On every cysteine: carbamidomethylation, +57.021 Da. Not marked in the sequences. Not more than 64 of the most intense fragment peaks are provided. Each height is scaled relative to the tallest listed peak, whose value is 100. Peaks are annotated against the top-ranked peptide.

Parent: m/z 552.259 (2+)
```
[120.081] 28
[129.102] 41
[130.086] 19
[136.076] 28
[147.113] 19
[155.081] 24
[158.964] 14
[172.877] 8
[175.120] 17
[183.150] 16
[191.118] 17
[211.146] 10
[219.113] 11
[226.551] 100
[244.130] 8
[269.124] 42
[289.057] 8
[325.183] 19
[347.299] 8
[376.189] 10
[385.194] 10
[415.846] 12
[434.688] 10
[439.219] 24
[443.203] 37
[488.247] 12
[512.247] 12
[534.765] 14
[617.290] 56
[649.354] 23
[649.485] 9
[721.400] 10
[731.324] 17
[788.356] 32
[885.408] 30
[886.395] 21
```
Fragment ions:
175.120	y1
617.290	y5
788.356	y7
885.408	y8
443.203	y8 2+
219.113	b2
191.118	a2
269.124	int(PGN)
120.081	immonium F
Peptide call: FAPGNPETDR
Chance of being right: 0.99
Other contenders: none in contention
Chemical formula: C47H70N14O17 | Theoretical neutral mass: 1102.5043 Da | Bonds covered: 4 of 9 | Protein match: Nucleoporin Nup186/Nup192/Nup205 (FOMPIDRAFT_1019944, S8EYE5) | Measured neutral mass: 1102.503 Da

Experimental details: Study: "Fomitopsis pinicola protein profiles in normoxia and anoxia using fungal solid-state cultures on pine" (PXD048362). The sample under study is from Fomitopsis pinicola. Protein digestion was performed with trypsin. Acquired on Orbitrap Exploris 480.